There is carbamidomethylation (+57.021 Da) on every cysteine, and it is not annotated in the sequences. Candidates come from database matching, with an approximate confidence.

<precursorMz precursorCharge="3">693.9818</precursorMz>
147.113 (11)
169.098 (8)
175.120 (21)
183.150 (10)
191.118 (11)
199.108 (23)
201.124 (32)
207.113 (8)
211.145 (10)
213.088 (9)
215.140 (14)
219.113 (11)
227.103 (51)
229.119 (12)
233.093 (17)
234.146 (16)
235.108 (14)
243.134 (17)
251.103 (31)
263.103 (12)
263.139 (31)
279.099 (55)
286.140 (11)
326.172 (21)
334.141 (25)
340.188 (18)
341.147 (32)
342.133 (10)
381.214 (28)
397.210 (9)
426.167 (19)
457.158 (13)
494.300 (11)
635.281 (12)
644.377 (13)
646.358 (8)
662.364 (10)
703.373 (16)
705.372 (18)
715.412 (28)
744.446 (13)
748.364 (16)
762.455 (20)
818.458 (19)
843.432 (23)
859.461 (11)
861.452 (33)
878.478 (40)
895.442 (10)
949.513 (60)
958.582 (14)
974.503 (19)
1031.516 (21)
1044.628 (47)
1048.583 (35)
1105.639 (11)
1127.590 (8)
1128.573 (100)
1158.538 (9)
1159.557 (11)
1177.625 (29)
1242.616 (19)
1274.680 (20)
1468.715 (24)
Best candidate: YDFADPENPGN(deam)DHLIFSK
Est. probability: 0.98
Modified residues: deamidation on N11 | Monoisotopic mass: 2078.9222 Da | Backbone bonds with an ion: 12 of 17 | Protein: Transketolase 2 (tktB, A0ABY3YVY9) | Species: Streptomyces rimosus | Measured neutral mass: 2078.924 Da | Order not shown by the fragments: Y1-D2, A4-D5, P6-E7, N11-D12, H13-L14
Assigned peaks: 147.113 (y1), 234.146 (y2), 251.103 (a2), 279.099 (b2), 334.141 (int DFA), 341.147 (int PEN), 342.133 (int DPE), 381.214 (y3), 426.167 (b3), 494.300 (y4), 635.281 (int PGN(deam)DHL), 744.446 (y6), 974.503 (y8), 1031.516 (y9), 1128.573 (y10), 1242.616 (y11), 1468.715 (y13)

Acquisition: The sample comes from Streptomyces rimosus subsp. rimosus. Sample details: material: cells. The protease used was trypsin. Note that the instrument was Q Exactive HF. Note that fragments of known charge are reported as if singly charged.